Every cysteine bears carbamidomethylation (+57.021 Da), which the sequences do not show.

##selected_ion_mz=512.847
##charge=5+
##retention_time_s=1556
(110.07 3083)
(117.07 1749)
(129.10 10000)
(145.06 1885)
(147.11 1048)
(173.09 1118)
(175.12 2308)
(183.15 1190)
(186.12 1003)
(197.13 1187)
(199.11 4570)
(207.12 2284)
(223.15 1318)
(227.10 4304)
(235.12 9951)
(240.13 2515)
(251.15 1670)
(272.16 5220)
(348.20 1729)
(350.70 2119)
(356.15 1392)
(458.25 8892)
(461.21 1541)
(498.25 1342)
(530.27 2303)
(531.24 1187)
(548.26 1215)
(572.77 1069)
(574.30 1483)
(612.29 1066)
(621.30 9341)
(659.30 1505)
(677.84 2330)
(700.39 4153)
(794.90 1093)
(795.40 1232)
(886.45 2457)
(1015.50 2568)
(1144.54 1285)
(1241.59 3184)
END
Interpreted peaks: [(175.12, "y1+"), (458.25, "y3+"), (700.39, "y6+"), (350.70, "y6++"), (886.45, "y8+"), (1015.50, "y9+"), (1144.54, "y10+"), (572.77, "y10++"), (1241.59, "y11+"), (621.30, "y11++"), (677.84, "y12++"), (794.90, "y14++"), (530.27, "y14+++"), (145.06, "b2+"), (531.24, "b5+"), (659.30, "b6+"), (612.29, "y11-H2O++"), (117.07, "a2+"), (186.12, "internal-GK"), (199.11, "internal-PE-CO"), (207.12, "internal-PH-CO"), (223.15, "internal-HL-CO"), (227.10, "internal-PE"), (235.12, "internal-PH"), (251.15, "internal-HL"), (348.20, "internal-PHL"), (356.15, "internal-PEE"), (461.21, "internal-PEPH"), (574.30, "internal-PEPHL"), (110.07, "H immonium"), (795.40, "y14++ 13C")]
What it could be:
  GSEKEQSPEPHLPEEGEGGKPWR: 99%
Mods: none; Molecular formula: C110H166N32O39; Theoretical neutral mass: 2559.1990 Da; Residues whose order the peaks leave open: G1-S2, E3-E5, S7-E9, P10-H11, G16-E17, G18-K20, P21-W22

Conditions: The sample: run type: standard. Dissociation method: HCD. Origin: chemical peptide synthesis.